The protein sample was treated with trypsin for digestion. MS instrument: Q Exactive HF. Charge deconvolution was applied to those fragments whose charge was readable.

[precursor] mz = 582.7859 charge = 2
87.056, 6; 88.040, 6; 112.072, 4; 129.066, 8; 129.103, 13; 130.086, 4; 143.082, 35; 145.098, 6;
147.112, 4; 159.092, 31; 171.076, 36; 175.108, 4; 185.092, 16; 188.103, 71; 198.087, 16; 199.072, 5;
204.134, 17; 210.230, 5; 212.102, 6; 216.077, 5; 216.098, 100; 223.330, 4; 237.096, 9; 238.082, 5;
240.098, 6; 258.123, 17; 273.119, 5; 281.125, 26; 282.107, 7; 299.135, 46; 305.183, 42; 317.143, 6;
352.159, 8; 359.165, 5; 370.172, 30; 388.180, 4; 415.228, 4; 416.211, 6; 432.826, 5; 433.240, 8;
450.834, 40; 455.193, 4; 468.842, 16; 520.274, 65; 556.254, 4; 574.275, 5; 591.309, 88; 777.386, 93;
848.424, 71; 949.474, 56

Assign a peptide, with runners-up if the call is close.
NTTAWASQTGK
Estimated probability: 99%

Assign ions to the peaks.
216.098 = b_2, 777.386 = y_7, 591.309 = y_6, 188.103 = a_2, 848.424 = y_8, 520.274 = y_5, 949.474 = y_9, 299.135 = b_3-H2O, 305.183 = y_3, 159.092 = W immonium, 370.172 = b_4-H2O, 204.134 = y_2, 258.123 = int. AW, 198.087 = b_2-H2O, 129.103 = y_1-H2O, 433.240 = y_4, 87.056 = a_1, 317.143 = b_3, 416.211 = y_4-NH3, 199.072 = b_2-NH3, 574.275 = p-NH3++, 388.180 = b_4, 415.228 = y_4-H2O, 147.112 = y_1, 130.086 = y_1-NH3, 556.254 = b_5-H2O